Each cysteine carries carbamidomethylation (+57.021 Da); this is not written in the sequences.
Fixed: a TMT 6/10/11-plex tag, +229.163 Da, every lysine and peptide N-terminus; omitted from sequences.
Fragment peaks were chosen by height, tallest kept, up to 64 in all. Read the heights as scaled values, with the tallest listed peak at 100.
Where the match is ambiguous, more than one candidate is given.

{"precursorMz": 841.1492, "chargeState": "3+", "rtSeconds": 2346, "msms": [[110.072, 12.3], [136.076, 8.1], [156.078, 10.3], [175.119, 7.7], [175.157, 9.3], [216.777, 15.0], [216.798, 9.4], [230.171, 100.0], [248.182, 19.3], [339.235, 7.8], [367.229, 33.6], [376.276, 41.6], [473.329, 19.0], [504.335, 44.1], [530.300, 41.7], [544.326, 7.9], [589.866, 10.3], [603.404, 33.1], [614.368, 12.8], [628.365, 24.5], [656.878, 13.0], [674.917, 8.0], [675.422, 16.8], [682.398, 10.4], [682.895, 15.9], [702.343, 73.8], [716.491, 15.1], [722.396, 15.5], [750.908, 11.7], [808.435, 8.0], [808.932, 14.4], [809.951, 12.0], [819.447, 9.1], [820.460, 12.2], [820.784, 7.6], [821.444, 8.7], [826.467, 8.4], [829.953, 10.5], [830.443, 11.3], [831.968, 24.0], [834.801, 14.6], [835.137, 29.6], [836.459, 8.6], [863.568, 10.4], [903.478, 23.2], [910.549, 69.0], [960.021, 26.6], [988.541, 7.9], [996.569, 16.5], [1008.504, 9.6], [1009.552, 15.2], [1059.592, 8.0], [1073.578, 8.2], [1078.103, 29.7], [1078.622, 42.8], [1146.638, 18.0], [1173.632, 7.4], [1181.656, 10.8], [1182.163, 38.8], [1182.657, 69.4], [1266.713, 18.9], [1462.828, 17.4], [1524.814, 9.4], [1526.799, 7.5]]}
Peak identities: 376.276 y1, 504.335 y2, 603.404 y3, 716.491 y4, 863.568 y5, 1266.713 y10, 1462.828 y12, 910.549 y13++, 996.569 y15++, 1078.103 y16++, 367.229 b1, 530.300 b2, 702.343 b4, 1059.592 b5, 628.365 b7++, 656.878 b8++, 722.396 b9++, 750.908 b10++, 903.478 b13++, 960.021 b14++, 1009.552 b15++, 1073.578 b16++, 339.235 a1, 835.137 p-H2O+++, 110.072 imm(H), 136.076 imm(Y), 230.171 cleaved tag
First choice: HYGDKPVGMGGTFLVQK, 99%
Mods: only the fixed ones
Formula: C107[13C]12H188N25[15N]3O29S
Calculated mass: 2520.4131 Da
Precursor error: +5.0 ppm
Explained intensity: 58%
Backbone bonds with an ion: 13 of 16
Neutral mass: 2520.426 Da
Residues the ladder does not order: G3-D4, P6-V7, G11-T12

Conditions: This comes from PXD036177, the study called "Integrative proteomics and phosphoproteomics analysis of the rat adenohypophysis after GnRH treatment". Sample from Rattus norvegicus. The sample: material: adenohypophysis; multiplexed conditions: negative control and GnRH (gonadorelin) treated. The protease here was trypsin. MS2 spectra: HCD, acquired on Q Exactive HF.